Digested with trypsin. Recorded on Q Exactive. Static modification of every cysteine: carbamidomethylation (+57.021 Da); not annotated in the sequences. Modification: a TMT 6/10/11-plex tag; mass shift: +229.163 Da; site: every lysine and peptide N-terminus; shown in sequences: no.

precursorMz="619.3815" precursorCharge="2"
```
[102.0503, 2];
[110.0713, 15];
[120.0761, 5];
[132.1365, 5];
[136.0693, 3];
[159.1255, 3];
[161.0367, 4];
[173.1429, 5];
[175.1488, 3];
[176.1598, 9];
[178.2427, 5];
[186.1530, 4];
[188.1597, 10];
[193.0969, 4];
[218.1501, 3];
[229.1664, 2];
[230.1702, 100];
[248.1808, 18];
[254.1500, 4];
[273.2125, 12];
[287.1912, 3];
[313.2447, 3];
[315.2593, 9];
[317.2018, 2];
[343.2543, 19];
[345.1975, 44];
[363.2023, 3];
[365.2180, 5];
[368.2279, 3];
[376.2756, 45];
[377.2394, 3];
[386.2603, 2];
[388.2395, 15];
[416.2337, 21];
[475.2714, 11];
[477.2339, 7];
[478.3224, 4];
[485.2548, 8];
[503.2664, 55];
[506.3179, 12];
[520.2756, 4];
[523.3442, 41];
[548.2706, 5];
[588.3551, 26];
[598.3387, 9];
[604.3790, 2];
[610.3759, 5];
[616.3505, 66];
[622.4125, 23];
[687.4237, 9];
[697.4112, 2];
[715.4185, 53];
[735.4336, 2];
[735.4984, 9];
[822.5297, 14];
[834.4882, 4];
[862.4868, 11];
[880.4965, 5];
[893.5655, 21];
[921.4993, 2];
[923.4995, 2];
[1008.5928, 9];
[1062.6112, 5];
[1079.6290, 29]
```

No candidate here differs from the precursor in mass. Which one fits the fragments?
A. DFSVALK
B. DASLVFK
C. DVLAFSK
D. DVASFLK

Answer: B

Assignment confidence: very high
What each peak is: 230.1702 -> tag ion | 317.2018 -> a1+ | 345.1975 -> b1+ | 376.2756 -> y1+ | 388.2395 -> a2+ | 416.2337 -> b2+ | 475.2714 -> a3+ | 485.2548 -> b3-H2O+ | 503.2664 -> b3+ | 506.3179 -> y2-NH3+ | 523.3442 -> y2+ | 588.3551 -> a4+ | 598.3387 -> b4-H2O+ | 610.3759 -> p-H2O++ | 616.3505 -> b4+ | 622.4125 -> y3+ | 687.4237 -> a5+ | 697.4112 -> b5-H2O+ | 715.4185 -> b5+ | 735.4984 -> y4+ | 822.5297 -> y5+ | 834.4882 -> a6+ | 862.4868 -> b6+ | 893.5655 -> y6+